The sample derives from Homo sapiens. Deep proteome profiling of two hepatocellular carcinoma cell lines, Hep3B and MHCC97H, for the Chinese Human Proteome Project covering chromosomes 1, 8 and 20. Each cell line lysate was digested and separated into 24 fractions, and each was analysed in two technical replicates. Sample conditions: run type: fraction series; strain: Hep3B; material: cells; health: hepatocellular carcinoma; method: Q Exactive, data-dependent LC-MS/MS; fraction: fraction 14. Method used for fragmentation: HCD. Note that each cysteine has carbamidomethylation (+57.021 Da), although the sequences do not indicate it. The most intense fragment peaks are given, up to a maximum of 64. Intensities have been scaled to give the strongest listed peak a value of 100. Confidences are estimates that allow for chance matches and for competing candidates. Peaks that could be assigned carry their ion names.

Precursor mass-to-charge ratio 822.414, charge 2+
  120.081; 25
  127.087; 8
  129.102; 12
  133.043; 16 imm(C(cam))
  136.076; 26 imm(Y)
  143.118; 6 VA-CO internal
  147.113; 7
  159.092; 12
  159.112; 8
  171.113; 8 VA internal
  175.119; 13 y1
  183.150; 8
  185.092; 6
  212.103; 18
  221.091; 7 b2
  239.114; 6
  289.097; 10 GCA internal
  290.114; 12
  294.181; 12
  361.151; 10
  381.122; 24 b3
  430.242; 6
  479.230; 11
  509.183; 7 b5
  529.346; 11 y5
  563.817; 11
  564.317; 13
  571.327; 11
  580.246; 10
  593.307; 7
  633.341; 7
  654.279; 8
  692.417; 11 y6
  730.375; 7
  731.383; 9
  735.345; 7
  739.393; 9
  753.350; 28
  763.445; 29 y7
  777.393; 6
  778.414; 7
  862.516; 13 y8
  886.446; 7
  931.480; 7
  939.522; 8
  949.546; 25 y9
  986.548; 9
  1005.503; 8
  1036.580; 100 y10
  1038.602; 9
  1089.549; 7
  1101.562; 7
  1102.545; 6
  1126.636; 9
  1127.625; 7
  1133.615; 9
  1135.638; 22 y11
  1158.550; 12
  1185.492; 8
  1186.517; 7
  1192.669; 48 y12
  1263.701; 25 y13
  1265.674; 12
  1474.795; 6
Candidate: YGCAGVSSVAYGLLAR
Conf.: very high
Chemical formula: C72H114N20O22S | Intensity explained: 48% | Bonds covered: 11 of 15 | Protein: Glutaryl-CoA dehydrogenase, mitochondrial (GCDH, Q92947) | Protein positions: 113-128 | Organism: Homo sapiens | Observed mass: 1642.813 Da